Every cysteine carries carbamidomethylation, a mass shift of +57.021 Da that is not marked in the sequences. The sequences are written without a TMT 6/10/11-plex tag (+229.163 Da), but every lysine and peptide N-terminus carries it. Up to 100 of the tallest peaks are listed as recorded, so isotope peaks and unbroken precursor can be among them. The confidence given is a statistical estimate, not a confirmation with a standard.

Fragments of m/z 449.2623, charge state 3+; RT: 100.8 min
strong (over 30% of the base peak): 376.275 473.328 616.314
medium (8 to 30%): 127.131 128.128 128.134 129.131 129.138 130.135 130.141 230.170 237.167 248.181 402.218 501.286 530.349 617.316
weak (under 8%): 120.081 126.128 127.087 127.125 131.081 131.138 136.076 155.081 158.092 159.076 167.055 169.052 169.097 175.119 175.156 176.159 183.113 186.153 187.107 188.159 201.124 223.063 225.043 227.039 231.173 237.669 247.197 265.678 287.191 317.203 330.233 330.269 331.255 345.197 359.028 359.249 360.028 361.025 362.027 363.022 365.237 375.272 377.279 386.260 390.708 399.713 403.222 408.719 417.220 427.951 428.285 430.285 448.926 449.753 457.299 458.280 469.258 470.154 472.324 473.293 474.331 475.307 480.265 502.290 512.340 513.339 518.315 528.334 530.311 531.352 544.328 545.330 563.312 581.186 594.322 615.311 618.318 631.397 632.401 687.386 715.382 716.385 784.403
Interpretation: GDVDVTGPK (confidence 0.99)
PTMs: only the fixed ones; Calculated mass: 1344.7655 Da; Mass error: -0.3 ppm; Matched intensity: 84%; Backbone bonds with an ion: 8 of 8; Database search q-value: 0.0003; Protein's organism: Homo sapiens
What each peak is:
m/z 126.128: reporter
m/z 127.087: internal-GP-CO
m/z 127.125: reporter
m/z 127.131: reporter
m/z 128.128: reporter
m/z 128.134: reporter
m/z 129.131: reporter
m/z 129.138: reporter
m/z 130.135: reporter
m/z 130.141: reporter
m/z 131.081: internal-TG-CO
m/z 131.138: reporter
m/z 155.081: internal-GP
m/z 159.076: internal-TG
m/z 183.113: internal-VT-H2O
m/z 201.124: internal-VT
m/z 230.170: cleaved tag
m/z 231.173: cleaved tag iso1
m/z 237.167: y2++
m/z 237.669: y2++ iso1
m/z 265.678: y3++
m/z 287.191: b1
m/z 359.249: y1-NH3
m/z 376.275: y1
m/z 377.279: y1 iso1
m/z 402.218: b2
m/z 403.222: b2 iso1
m/z 473.293: a3
m/z 473.328: y2
m/z 474.331: y2 iso1
m/z 501.286: b3
m/z 502.290: b3 iso1
m/z 512.340: y3-H2O
m/z 513.339: y3-H2O iso1
m/z 530.349: y3
m/z 531.352: y3 iso1
m/z 616.314: b4
m/z 617.316: b4 iso1
m/z 618.318: b4 iso2
m/z 631.397: y4
m/z 632.401: y4 iso1
m/z 687.386: a5
m/z 715.382: b5
m/z 716.385: b5 iso1

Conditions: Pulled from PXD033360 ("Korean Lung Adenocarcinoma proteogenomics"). The sample was prepared from Homo sapiens. Sample details: material: lung tissue; clinical group: never-smoker lung adenocarcinoma without EGFR or ALK alteration; extract: tryptic peptides, high-pH reversed-phase fraction, global proteome; fraction: 5. Enzyme: trypsin. Instrument: Q Exactive (fragmentation by HCD).